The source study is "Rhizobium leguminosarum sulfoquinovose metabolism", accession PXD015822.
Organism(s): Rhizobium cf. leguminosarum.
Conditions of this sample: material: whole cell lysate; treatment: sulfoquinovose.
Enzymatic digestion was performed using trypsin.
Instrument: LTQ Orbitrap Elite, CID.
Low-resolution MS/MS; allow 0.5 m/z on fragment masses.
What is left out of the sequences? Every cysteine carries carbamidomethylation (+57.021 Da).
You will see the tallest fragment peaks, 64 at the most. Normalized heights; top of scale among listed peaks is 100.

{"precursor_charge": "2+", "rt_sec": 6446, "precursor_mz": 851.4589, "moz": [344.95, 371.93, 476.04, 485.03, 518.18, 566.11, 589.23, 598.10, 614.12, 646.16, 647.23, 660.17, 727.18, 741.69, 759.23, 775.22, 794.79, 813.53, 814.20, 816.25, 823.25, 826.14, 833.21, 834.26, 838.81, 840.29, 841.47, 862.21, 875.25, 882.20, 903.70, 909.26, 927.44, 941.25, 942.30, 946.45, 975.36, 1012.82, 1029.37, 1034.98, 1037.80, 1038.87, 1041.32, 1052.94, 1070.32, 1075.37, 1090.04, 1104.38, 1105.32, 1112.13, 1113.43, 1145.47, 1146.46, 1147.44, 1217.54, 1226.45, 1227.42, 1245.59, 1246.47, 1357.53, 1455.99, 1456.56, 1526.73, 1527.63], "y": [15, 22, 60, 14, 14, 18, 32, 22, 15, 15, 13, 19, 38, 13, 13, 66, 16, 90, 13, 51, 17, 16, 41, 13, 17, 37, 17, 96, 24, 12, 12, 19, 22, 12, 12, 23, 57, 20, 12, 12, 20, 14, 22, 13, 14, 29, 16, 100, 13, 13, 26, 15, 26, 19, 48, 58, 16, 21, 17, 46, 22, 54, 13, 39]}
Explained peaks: 344.95 y3 | 371.93 b3 | 476.04 y4 | 485.03 b4 | 589.23 y5 | 598.10 b5 | 660.17 y6 | 727.18 b6 | 775.22 y7 | 794.79 y14^2 | 840.29 b7 | 841.47 b7 isotope | 862.21 y8 | 909.26 b8-18 | 927.44 b8 | 975.36 y9 | 1104.38 y10 | 1105.32 y10 isotope | 1113.43 b10 | 1217.54 y11 | 1226.45 b11 | 1227.42 b11 isotope | 1357.53 b12 | 1456.56 b13 | 1527.63 b14
Best hit: IEEIIELSDALMVAR, probability 99%
Molecular formula: C74H128N18O25S; Theoretical neutral mass: 1700.9019 Da; Intensity explained: 55%; Bonds covered: 13 of 14; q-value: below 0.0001; Measured neutral mass: 1700.903 Da